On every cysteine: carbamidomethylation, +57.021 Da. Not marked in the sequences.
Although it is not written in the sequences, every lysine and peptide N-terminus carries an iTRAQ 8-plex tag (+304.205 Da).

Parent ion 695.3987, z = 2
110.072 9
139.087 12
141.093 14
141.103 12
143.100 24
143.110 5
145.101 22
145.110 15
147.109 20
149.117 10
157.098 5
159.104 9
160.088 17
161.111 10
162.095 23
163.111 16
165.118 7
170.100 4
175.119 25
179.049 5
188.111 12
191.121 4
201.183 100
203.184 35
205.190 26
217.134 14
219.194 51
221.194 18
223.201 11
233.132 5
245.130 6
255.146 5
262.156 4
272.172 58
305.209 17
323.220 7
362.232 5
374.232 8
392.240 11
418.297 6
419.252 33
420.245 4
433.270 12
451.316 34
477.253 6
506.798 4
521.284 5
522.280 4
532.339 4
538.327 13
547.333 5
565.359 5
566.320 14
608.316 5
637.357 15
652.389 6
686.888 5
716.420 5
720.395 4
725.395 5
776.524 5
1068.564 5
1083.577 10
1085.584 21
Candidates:
1. NFATSNK (confidence 0.90)
Formula: C47[13C]14H100N16[15N]2O18 | Error: -3.2 ppm | Explained intensity: 16% | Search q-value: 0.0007 | From protein: Apolipoprotein B-100 (APOB, P04114) | Protein positions: 1580-1586 | Protein's organism: Homo sapiens | Neutral mass: 1388.783 Da
Assignments: [(451.316, "y1"), (565.359, "y2"), (652.389, "y3"), (419.252, "b1"), (566.320, "b2"), (637.357, "b3"), (720.395, "b4-H2O"), (538.327, "a2"), (686.888, "precursor-NH3²⁺"), (305.209, "cleaved tag")]

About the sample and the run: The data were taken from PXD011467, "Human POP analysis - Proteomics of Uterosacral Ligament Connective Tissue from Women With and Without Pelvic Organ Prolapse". The sample analysed here came from Homo sapiens. Sample conditions: material: uterosacral ligament connective tissue. The proteins underwent trypsin digestion. Acquired on Q Exactive.